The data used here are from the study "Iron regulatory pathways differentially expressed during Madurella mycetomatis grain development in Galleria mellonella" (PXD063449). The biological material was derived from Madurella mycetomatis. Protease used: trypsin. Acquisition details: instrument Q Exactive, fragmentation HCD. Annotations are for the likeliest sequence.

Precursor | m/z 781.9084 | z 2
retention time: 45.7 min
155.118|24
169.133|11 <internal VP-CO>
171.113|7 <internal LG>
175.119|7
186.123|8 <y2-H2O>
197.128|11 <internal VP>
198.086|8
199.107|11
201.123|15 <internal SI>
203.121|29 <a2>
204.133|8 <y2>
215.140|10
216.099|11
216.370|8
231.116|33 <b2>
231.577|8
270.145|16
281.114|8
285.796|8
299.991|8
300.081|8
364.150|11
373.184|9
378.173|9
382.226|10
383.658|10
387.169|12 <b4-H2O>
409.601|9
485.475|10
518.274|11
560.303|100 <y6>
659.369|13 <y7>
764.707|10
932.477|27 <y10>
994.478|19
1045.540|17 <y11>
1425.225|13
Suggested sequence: VMSSILGTDVPSTAGK - probable, 90%
Chemical formula: C66H115N17O24S
Calculated monoisotopic mass: 1561.8022 Da
Precursor error: +0.1 ppm
Share of listed intensity explained: 53%
Bond coverage: 6 of 15
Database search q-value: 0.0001
Observed mass: 1561.802 Da